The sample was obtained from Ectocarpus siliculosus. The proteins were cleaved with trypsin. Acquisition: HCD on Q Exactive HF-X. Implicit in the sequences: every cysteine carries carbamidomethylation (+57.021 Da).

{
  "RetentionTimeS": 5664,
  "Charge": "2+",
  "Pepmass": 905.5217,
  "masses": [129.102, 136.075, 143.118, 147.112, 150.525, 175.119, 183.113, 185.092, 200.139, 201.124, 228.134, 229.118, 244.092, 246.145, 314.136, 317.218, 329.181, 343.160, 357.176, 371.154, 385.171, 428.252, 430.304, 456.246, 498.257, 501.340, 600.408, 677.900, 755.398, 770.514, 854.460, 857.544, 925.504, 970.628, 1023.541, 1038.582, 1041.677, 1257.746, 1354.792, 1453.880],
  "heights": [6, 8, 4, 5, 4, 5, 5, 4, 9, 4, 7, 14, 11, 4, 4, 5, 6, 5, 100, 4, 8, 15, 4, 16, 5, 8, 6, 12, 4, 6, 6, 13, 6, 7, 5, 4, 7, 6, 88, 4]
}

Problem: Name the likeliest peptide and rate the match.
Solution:
- LDQVPSEALSGLVALGLK 0.99

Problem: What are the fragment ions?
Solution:
- y1-H2O+, 129.10
- y1+, 147.11
- PS internal, 185.09
- QV-CO internal, 200.14
- a2+, 201.12
- QV internal, 228.13
- b2+, 229.12
- DQ internal, 244.09
- PSE internal, 314.14
- y3+, 317.22
- a3+, 329.18
- DQV internal, 343.16
- b3+, 357.18
- PSEA internal, 385.17
- a4+, 428.25
- y4+, 430.30
- b4+, 456.25
- PSEAL internal, 498.26
- y5+, 501.34
- y6+, 600.41
- y14++, 677.90
- y8+, 770.51
- y9+, 857.54
- y10+, 970.63
- y13+, 1257.75
- y14+, 1354.79